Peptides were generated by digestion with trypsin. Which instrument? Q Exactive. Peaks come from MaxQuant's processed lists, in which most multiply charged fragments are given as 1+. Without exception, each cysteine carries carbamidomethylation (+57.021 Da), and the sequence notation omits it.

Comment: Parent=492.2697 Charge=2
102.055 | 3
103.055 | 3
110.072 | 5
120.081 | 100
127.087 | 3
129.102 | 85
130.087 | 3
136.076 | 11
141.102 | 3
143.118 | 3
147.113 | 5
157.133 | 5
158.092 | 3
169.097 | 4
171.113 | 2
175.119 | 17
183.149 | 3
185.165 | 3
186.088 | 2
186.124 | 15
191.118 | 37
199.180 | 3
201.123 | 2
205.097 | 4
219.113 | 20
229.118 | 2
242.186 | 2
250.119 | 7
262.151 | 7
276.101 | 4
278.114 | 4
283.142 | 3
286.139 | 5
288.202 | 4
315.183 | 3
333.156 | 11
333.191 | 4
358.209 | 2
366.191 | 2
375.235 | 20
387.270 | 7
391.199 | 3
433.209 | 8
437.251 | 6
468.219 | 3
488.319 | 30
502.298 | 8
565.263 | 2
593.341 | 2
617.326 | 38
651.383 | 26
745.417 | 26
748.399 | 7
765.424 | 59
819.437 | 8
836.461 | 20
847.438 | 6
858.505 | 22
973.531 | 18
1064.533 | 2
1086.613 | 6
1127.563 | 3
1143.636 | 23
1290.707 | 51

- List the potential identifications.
  FANYILSR - 99%

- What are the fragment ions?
  120.081 [imm F], 136.076 [imm Y], 158.092 [y1-NH3], 175.119 [y1], 186.088 [internal AN], 191.118 [a2], 201.123 [internal LS], 219.113 [b2], 250.119 [internal NY-CO], 262.151 [y2], 278.114 [internal NY], 333.156 [b3], 358.209 [y3-NH3], 375.235 [y3], 391.199 [internal NYI], 488.319 [y4], 651.383 [y5], 748.399 [y6-NH3], 765.424 [y6], 819.437 [y7-NH3], 836.461 [y7]

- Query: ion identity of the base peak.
  For m/z 120.081, the assignment is imm F: the immonium ion of phenylalanine.

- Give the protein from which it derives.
  Dolichyl-diphosphooligosaccharide--protein glycosyltransferase subunit 2 (NEMVEDRAFT_v1g245416, A7SI16), residues 235 to 242.

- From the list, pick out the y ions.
  y1, y2, y3, y4, y5, y6 and y7.